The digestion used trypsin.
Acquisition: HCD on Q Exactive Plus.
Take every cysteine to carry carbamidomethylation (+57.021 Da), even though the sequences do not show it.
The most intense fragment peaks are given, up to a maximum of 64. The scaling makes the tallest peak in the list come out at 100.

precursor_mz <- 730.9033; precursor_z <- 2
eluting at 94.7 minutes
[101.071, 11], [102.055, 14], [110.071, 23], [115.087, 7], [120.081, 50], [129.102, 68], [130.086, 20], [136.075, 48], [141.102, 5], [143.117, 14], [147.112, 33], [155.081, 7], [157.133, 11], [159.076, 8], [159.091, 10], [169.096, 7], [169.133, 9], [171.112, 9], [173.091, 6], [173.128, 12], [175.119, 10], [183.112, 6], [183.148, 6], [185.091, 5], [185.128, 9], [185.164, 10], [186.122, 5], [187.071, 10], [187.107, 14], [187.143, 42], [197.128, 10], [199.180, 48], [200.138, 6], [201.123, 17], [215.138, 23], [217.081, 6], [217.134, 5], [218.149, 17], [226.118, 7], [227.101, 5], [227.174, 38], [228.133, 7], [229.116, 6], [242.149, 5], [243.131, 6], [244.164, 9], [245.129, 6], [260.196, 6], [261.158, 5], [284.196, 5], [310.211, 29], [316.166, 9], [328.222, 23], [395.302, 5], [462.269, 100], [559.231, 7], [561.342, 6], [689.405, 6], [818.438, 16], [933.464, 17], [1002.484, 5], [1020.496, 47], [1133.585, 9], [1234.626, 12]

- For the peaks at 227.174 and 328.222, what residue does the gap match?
  That is a gap of 101.048, so it matches threonine (T) (residue mass 101.048).

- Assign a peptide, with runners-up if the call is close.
  ILTISDEQVPFAK
Confidence: 0.99

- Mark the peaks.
  101.071: imm(Q), 102.055: imm(E), 120.081: imm(F), 129.102: y1-H2O, 130.086: y1-NH3, 147.112: y1, 169.133: VP-CO internal, 187.143: LT-CO internal, 197.128: VP internal, 199.180: a2, 200.138: y2-H2O, 201.123: y2-NH3, 215.138: LT internal, 217.134: PF-CO internal, 218.149: y2, 227.174: b2, 228.133: QV internal, 245.129: PF internal, 310.211: b3-H2O, 316.166: PFA internal, 328.222: b3, 462.269: y4, 561.342: y5, 818.438: y7, 933.464: y8, 1002.484: y9-H2O, 1020.496: y9, 1133.585: y10, 1234.626: y11

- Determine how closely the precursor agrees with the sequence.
  Using the theoretical m/z of 730.9034, one obtains an error of -0.1 ppm.

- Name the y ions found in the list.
  y1, y2, y4, y5, y7, y8, y9, y10 and y11.

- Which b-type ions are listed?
  b2 and b3.